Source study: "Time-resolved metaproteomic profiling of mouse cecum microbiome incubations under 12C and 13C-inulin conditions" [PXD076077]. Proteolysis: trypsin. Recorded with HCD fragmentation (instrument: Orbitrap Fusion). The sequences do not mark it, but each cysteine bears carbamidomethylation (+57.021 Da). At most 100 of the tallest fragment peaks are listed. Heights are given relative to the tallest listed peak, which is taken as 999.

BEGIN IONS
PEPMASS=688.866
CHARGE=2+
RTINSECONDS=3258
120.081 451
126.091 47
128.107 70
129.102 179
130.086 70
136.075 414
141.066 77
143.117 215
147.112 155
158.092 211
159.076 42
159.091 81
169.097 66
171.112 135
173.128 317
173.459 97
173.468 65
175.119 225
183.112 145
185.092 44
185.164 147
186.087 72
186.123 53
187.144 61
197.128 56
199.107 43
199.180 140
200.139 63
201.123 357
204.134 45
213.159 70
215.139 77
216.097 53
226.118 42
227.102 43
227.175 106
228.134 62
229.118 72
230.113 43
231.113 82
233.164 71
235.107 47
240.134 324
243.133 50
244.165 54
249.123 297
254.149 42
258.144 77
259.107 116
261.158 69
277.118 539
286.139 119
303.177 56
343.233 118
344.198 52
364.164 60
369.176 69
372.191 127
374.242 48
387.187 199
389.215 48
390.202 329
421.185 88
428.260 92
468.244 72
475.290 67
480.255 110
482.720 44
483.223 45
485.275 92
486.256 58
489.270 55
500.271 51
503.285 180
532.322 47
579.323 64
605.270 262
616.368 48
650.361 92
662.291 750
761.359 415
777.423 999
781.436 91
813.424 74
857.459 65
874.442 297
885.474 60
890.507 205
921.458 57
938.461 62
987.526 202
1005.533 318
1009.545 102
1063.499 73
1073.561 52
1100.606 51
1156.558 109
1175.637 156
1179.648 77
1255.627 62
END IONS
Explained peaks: 662.291 = y7; 277.118 = b2; 120.081 = Imm-F; 761.359 = y8; 390.202 = b3; 874.442 = y9; 249.123 = a2; 605.270 = y6; 987.526 = y10; 503.285 = b4; 129.102 = y1-H2O; 147.112 = y1; 372.191 = b3-H2O; 259.107 = b2-H2O; 485.275 = b4-H2O; 421.185 = y4; 130.086 = y1-NH3; 475.290 = a4; 364.164 = y3; 186.123 = y2-H2O; 1100.606 = y11; 616.368 = b5; 374.242 = internal-FII; 204.134 = y2; 254.149 = internal-VGP
Matches:
1. EFIILVGPSGCGK | 0.99
Modified residues: only the fixed ones
Calculated mass: 1375.7170 Da
Intensity explained: 37%
Bond coverage: 10 of 12
Neutral mass: 1375.717 Da
Stretches of unproven order: E1-F2, P8-S9